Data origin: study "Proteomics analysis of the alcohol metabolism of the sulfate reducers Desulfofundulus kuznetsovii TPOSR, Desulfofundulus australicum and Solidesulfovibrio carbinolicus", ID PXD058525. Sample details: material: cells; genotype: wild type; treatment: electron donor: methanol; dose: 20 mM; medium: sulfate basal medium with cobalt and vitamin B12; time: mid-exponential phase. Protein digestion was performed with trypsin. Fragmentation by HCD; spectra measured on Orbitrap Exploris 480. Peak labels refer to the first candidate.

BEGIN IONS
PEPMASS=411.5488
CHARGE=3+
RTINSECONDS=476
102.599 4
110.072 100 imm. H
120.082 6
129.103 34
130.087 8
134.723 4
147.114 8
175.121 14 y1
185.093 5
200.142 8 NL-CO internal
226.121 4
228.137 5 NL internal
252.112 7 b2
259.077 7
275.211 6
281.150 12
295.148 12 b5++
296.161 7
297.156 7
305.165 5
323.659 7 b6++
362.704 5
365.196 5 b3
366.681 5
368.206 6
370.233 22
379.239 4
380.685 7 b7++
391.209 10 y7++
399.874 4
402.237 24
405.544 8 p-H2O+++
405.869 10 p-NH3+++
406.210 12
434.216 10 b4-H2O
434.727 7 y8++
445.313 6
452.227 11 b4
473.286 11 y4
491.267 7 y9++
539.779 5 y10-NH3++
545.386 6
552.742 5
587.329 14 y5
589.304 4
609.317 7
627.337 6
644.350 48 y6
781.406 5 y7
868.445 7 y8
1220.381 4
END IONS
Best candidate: HNLSHGNANLR
Est. probability: 99%
Formula: C50H81N21O16
Calculated monoisotopic mass: 1231.6170 Da
Bonds covered: 7 of 10
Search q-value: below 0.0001
Measured neutral mass: 1231.625 Da
Residues whose order the peaks leave open: H1-N2, A8-L10